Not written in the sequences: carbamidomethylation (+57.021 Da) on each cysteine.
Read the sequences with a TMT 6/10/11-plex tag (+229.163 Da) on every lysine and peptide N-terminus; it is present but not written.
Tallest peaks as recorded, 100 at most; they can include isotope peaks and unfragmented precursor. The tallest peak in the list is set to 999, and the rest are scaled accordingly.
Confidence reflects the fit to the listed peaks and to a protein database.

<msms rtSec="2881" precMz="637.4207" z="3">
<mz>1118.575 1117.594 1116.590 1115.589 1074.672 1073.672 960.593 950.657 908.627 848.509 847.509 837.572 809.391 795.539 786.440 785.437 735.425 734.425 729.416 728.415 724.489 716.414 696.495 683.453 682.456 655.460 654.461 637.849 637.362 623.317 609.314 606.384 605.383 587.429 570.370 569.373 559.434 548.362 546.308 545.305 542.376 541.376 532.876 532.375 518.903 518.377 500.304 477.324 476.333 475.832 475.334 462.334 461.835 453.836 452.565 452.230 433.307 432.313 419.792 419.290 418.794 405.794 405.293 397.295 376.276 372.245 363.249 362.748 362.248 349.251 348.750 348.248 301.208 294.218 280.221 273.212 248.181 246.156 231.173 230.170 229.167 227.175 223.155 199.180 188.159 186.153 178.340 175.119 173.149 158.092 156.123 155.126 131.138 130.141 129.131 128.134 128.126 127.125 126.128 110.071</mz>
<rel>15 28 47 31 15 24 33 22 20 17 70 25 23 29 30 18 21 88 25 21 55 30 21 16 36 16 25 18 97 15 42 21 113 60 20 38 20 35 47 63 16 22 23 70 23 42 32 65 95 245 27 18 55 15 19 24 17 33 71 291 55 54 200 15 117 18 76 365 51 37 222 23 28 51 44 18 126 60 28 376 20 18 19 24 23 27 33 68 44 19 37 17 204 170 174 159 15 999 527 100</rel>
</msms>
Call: KHILIIEGATK
Estimated probability: 99%
Bond coverage: 10 of 10 | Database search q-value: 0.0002 | Source protein: Myosin-binding protein C, slow-type (MYBPC1, Q00872) | Organism: Homo sapiens | Neutral mass: 1909.240 Da
Peak labels:
m/z 110.071: imm(H)
m/z 126.128: tag reporter
m/z 127.125: tag reporter
m/z 128.126: tag reporter
m/z 128.134: tag reporter
m/z 129.131: tag reporter
m/z 130.141: tag reporter
m/z 131.138: tag reporter
m/z 199.180: int IL-28
m/z 227.175: int IL
m/z 230.170: cleaved tag
m/z 231.173: cleaved tag iso1
m/z 294.218: b1^2+
m/z 362.748: b2^2+
m/z 363.249: b2^2+ iso1
m/z 376.276: y1
m/z 419.290: b3^2+
m/z 419.792: b3^2+ iso1
m/z 475.832: b4^2+
m/z 476.333: b4^2+ iso1
m/z 477.324: y2
m/z 532.375: b5^2+
m/z 532.876: b5^2+ iso1
m/z 548.362: y3
m/z 559.434: a1
m/z 587.429: b1
m/z 605.383: y4
m/z 606.384: y4 iso1
m/z 696.495: a2
m/z 716.414: y5-18
m/z 724.489: b2
m/z 734.425: y5
m/z 735.425: y5 iso1
m/z 837.572: b3
m/z 847.509: y6
m/z 848.509: y6 iso1
m/z 950.657: b4
m/z 960.593: y7
m/z 1073.672: y8
m/z 1074.672: y8 iso1
Probably mixed in: AAQLDGLEAR [z=2] - y1 175.119, y2 246.156, b2 372.245, b3 500.304, y5 545.305, b5 728.415, b6 785.437

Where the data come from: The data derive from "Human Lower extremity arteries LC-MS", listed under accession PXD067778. The analysed material came from Homo sapiens. The study screens proteins in lower extremity arteries from patients with type 2 diabetes and from non-diabetic controls to find therapeutic targets for diabetic vascular complications. Three diabetic and three control artery samples, obtained at amputation, were labelled with a 6-plex TMT and measured together in repeated injections. Sample details: material: lower extremity artery. The proteins were cleaved with trypsin. Fragmentation: HCD; instrument: TripleTOF 5600.